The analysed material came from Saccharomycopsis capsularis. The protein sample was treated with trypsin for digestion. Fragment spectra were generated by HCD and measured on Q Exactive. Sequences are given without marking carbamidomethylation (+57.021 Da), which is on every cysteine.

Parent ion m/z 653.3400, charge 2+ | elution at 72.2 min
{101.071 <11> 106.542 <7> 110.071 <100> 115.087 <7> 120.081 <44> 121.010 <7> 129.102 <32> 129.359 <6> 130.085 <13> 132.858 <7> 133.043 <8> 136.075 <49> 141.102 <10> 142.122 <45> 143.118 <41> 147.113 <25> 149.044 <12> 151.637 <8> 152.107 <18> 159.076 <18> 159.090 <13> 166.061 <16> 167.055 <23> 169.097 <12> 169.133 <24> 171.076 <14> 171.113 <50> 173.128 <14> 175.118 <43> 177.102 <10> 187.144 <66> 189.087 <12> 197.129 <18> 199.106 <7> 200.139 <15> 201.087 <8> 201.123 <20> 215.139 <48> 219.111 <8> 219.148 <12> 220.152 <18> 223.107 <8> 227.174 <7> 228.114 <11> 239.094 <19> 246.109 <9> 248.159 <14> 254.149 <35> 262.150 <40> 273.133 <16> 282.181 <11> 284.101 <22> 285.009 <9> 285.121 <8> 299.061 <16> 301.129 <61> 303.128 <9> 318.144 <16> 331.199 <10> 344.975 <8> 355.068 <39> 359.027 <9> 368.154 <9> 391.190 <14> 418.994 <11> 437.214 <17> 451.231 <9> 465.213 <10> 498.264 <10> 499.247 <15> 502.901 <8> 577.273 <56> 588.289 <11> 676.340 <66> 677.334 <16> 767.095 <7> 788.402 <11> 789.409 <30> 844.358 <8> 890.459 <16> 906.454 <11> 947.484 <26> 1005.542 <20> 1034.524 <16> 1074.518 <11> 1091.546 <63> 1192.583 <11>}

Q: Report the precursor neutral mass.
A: The neutral mass is 1304.665 Da, from (m/z − 1.00728) × 2.

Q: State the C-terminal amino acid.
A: R (arginine).

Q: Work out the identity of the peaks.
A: {"159.090": "Imm-W", "175.118": "y1+", "187.144": "a2+", "197.129": "b2-H2O+", "215.139": "b2+", "246.109": "int(TGS)", "254.149": "b3-H2O+", "262.150": "y2+", "303.128": "int(TGSG)", "391.190": "y3+", "499.247": "b6-H2O+", "577.273": "y4+", "588.289": "y11-NH3++", "676.340": "y5+", "890.459": "y7+", "947.484": "y8+", "1034.524": "y9+", "1074.518": "y10-NH3+", "1091.546": "y10+", "1192.583": "y11+"}

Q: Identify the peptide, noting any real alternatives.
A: LTGSGTIVWESR
How sure: 99%
Other contenders: none in contention

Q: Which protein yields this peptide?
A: Dihydroxy-acid dehydratase (DASC09_054400, A0AAV5QU43, Saccharomycopsis crataegensis), residues 227 to 238.

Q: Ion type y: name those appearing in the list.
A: y1, y2, y3, y4, y5, y7, y8, y9, y10 and y11.

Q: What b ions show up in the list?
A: b2.

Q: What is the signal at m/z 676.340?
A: m/z 676.340 is y5+: the last 5 residues (VWESR), charge 1+.